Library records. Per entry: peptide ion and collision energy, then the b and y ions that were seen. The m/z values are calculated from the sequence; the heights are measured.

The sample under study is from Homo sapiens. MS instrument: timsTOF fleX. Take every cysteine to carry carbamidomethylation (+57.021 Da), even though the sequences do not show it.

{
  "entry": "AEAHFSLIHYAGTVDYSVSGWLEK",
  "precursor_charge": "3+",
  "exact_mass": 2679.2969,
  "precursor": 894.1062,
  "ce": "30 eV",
  "ms2": [[503.76, 59, "b9 2+"], [556.25, 24, "b5"], [585.29, 100, "b10 2+"], [632.34, 33, "y5"], [643.28, 36, "b6"], [699.84, 47, "b13 2+"], [749.38, 35, "b14 2+"], [837.90, 63, "y15 2+"], [869.45, 45, "b8"], [905.47, 22, "y8"], [1068.54, 26, "y9"], [1183.56, 24, "y10"], [1240.62, 22, "y22 2+"], [1282.63, 29, "y11"]]
}

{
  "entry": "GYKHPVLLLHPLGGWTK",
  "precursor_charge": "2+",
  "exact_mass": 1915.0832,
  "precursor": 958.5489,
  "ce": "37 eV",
  "ms2": [[486.25, 76, "b4"], [758.42, 93, "y7"], [895.48, 53, "y8"], [1021.62, 12, "b9"], [1121.65, 54, "y10"], [1430.85, 100, "y13"]]
}

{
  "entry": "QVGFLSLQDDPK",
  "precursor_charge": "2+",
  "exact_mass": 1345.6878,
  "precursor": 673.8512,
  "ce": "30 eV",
  "ms2": [[244.17, 60, "y2"], [285.16, 70, "b3"], [359.19, 42, "y3"], [432.22, 30, "b4"], [474.22, 36, "y4"], [545.31, 24, "b5"], [602.28, 33, "y5"], [715.36, 34, "y6"], [745.42, 48, "b7"], [802.39, 100, "y7"], [915.48, 58, "y8"], [1062.55, 32, "y9"], [1103.54, 32, "b10"], [1119.57, 12, "y10"], [1218.64, 48, "y11"]]
}

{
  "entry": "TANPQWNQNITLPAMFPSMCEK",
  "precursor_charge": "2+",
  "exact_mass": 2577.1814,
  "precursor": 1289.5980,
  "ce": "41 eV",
  "ms2": [[436.19, 100, "y3"], [698.33, 40, "b6"], [751.31, 76, "y6"], [898.38, 52, "y7"], [1167.55, 59, "b10"], [1268.60, 59, "b11"], [1381.69, 26, "b12"]]
}

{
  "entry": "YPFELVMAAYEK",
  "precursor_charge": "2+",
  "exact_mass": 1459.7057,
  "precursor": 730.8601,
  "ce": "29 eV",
  "ms2": [[261.12, 64, "b2"], [510.26, 58, "y4"], [712.33, 70, "y6"], [811.40, 100, "y7"], [880.43, 64, "b7"], [951.46, 50, "b8"], [1053.53, 57, "y9"]]
}

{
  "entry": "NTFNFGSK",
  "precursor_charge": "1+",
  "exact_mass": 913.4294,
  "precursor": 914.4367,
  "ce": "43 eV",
  "ms2": [[234.14, 25, "y2"], [291.17, 51, "y3"], [363.17, 91, "b3"], [438.23, 75, "y4"], [477.21, 93, "b4"], [552.28, 81, "y5"], [624.28, 100, "b5"], [699.35, 89, "y6"], [768.33, 49, "b7"], [800.39, 59, "y7"]]
}

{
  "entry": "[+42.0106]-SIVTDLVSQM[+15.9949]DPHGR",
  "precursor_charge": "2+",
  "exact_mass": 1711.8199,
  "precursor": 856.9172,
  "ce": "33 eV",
  "ms2": [[671.36, 85, "b6"], [856.37, 100, "y7"], [857.46, 10, "b8"], [1042.47, 44, "y9"], [1155.56, 67, "y10"]]
}